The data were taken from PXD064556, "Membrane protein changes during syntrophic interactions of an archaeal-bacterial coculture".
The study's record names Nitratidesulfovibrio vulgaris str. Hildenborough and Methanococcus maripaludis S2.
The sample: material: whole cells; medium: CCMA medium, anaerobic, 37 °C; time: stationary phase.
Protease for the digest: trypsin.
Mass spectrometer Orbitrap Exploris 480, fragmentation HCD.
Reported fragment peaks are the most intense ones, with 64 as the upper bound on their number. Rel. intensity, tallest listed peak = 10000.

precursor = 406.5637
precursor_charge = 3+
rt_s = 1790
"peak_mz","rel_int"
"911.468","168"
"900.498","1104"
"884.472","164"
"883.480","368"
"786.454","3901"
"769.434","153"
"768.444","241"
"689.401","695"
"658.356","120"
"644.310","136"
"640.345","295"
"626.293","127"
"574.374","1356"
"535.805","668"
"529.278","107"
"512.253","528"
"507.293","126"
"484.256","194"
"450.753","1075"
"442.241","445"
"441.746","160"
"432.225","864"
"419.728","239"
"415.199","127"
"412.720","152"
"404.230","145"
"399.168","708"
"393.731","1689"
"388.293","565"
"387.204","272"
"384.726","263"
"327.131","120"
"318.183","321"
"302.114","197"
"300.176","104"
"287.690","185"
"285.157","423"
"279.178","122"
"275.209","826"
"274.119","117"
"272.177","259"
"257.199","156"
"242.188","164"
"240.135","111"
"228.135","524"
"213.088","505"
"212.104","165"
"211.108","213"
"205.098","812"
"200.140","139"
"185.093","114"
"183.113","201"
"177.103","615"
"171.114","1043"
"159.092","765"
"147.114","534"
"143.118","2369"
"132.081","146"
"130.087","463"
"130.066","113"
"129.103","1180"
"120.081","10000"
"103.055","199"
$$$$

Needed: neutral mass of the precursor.
In daltons, 1216.669, from (m/z − 1.00728) × 3.

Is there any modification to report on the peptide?
No modifications to list.

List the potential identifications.
1. FGLNPDWLKK (confident, 99%)

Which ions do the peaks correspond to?
120.081 -> immonium F; 786.454 -> y(6); 143.118 -> int(GL-CO); 393.731 -> y(6)++; 574.374 -> y(4); 129.103 -> y(1)-H2O; 900.498 -> y(7); 450.753 -> y(7)++; 171.114 -> int(GL); 432.225 -> b(4); 275.209 -> y(2); 205.098 -> b(2); 159.092 -> immonium W; 399.168 -> int(PDW); 689.401 -> y(5); 535.805 -> y(9)++; 177.103 -> a(2); 388.293 -> y(3); 147.114 -> y(1); 512.253 -> b(5)-NH3; 228.135 -> int(LN); 213.088 -> int(PD); 130.087 -> y(1)-NH3; 442.241 -> y(7)-NH3++; 285.157 -> int(GLN); 318.183 -> b(3); 640.345 -> int(PDWLK); 384.726 -> y(6)-H2O++; 768.444 -> y(6)-H2O; 302.114 -> int(DW); 287.690 -> y(4)++; 212.104 -> int(NP); 242.188 -> int(LK); 441.746 -> y(7)-H2O++; 257.199 -> y(2)-H2O; 769.434 -> y(6)-NH3; 404.230 -> a(4); 200.140 -> int(LN-CO); 644.310 -> b(6); 626.293 -> b(6)-H2O; 415.199 -> b(4)-NH3; 507.293 -> y(8)++; 279.178 -> y(4)-NH3++; 327.131 -> int(NPD); 274.119 -> int(DW-CO); 185.093 -> int(PD-CO); 529.278 -> b(5); 300.176 -> b(3)-H2O

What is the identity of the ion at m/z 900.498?
m/z 900.498: y(7), the last 7 residues (NPDWLKK), charge 1+.